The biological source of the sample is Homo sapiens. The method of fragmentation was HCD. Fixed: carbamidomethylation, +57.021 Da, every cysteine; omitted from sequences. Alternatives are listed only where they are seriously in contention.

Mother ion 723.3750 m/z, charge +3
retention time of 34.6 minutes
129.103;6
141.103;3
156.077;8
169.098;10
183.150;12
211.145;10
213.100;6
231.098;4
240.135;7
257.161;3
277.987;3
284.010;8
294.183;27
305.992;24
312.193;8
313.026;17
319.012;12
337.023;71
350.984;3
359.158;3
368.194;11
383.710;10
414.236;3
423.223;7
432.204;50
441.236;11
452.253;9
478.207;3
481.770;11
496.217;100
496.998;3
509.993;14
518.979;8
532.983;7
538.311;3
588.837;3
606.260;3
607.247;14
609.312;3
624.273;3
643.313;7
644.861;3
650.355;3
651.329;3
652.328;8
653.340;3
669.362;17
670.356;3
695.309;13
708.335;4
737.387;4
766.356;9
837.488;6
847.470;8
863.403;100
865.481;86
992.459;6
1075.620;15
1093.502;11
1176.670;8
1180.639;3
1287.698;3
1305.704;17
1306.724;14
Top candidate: KSPTPSAPVPLTEPAAQPGEGH
Estimated confidence: 99%
Calculated monoisotopic mass: 2167.0909 Da
Precursor error: +5.6 ppm
Explained intensity: 73%
Bond coverage: 14 of 21
Organism: Homo sapiens
Neutral mass: 2167.103 Da
Residues the ladder does not order: K1-T4, P5-A7, P18-E20
Peak assignments: y1 (156.077); y2 (213.100); y5 (496.217); y6 (624.273); y7 (695.309); y8 (766.356); y9 (863.403); y9^2 (432.204); y10 (992.459); y11 (1093.502); y13^2 (652.328); b4 (414.236); b7 (669.362); b8^2 (383.710); b9 (865.481); b10^2 (481.770); b11 (1075.620); b11^2 (538.311); b12 (1176.670); b12^2 (588.837); b13 (1305.704); y5-H2O (478.207); y6-H2O (606.260); y6-NH3 (607.247); y13-H2O^2 (643.313); b9-H2O (847.470); b13-H2O (1287.698); a9 (837.488); AP-CO internal (141.103); AP internal (169.098); PL-CO internal (183.150); PL internal (211.145); TE internal (231.098); PAA internal (240.135); PVP internal (294.183); PLT internal (312.193); PAAQ internal (368.194); PLTE internal (441.236); PSAPV internal (452.253)